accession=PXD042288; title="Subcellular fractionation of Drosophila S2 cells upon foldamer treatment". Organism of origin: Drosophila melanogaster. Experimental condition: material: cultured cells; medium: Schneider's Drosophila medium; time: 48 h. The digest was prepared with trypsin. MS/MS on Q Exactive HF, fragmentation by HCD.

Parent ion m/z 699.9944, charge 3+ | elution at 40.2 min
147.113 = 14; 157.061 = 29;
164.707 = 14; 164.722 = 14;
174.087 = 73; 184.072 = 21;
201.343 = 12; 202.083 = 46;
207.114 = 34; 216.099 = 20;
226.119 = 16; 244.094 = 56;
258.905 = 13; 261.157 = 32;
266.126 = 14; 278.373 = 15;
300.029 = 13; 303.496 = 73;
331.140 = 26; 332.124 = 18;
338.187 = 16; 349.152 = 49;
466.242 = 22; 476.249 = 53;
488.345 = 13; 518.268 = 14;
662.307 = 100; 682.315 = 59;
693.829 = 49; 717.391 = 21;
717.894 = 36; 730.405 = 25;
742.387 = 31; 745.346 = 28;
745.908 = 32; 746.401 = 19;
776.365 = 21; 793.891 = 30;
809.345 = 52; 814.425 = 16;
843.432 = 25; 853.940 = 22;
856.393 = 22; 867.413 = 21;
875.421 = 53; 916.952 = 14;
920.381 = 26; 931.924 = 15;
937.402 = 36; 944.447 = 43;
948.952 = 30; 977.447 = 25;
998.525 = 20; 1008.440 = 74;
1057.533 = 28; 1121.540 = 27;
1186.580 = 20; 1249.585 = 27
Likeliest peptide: NSFYSIHQIAQM(+15.99)GESQNK (confident)
PTMs: oxidation on M12
Theoretical neutral mass: 2096.9586 Da
Mass error: +1.3 ppm
Explained intensity: 58%
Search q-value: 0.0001
From protein: Cysteine protease (Atg4a, Q9VPW2)
Taxon: Drosophila melanogaster
Residues the ladder does not order: N1-S2, S5-I6, G13-E14, S15-Q16
Labelled peaks: y6 = 662.307 | y9 = 1008.440 | a2 = 174.087 | y4 = 476.249 | y15++ = 875.421 | y7 = 809.345 | b3 = 349.152 | y12++ = 693.829 | b2 = 202.083 | y9-CH4SO = 944.447 | y8 = 937.402 | y2 = 261.157 | y14++ = 793.891 | y16++ = 948.952 | y7-CH4SO = 745.346 | y10-CH4SO = 1057.533 | y11 = 1249.585 | y10 = 1121.540 | y8-NH3 = 920.381 | b3-H2O = 331.140 | b8 = 977.447 | internal SIHQ = 466.242 | b2-H2O = 184.072 | internal SQ = 216.099 | b3-NH3 = 332.124 | y16-CH4SO++ = 916.952 | internal HQ = 266.126 | y1 = 147.113